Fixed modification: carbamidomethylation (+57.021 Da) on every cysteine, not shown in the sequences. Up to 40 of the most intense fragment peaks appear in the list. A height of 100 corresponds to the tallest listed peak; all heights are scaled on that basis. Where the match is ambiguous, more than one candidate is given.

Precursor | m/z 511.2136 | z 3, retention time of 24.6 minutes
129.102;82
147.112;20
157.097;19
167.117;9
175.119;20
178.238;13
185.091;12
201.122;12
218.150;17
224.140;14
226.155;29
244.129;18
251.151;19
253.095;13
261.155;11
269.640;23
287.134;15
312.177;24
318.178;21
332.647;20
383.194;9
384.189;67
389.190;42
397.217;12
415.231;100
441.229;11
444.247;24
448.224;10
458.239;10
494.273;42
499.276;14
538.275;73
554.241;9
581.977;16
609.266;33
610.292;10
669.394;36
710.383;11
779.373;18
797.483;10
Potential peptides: {"LHDMGCS[Phospho]LPEHR": 0.99}
Modifications: phosphorylation on S7
Molecular formula: C59H95N20O22PS2
Calculated mass: 1530.6109 Da
Backbone bonds with an ion: 6 of 11
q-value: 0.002
Protein: Rho GTPase-activating protein 32 (Arhgap32, Q811P8)
Residues whose order the peaks leave open: L1-H2, D3-G5, C6-L8
Annotation:
- y1 +R, 175.119
- y2 +H, 312.177
- y3 +E, 441.229
- y4 +P, 538.275
- y4(2+), 269.640
- b2 +LH, 251.151
- b5 +DMG, 554.241

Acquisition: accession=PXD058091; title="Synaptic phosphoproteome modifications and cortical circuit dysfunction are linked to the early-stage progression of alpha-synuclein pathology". The origin of the sample is Mus musculus. Sample details: strain: C57; material: sensorimotor cortex homogenate; treatment: alpha-synuclein preformed fibrils; time: 3 months post-injection; extract: phosphopeptide enrichment (PolyMAC). Digested with trypsin. The spectra come from Orbitrap Fusion Lumos, and fragmentation was by HCD.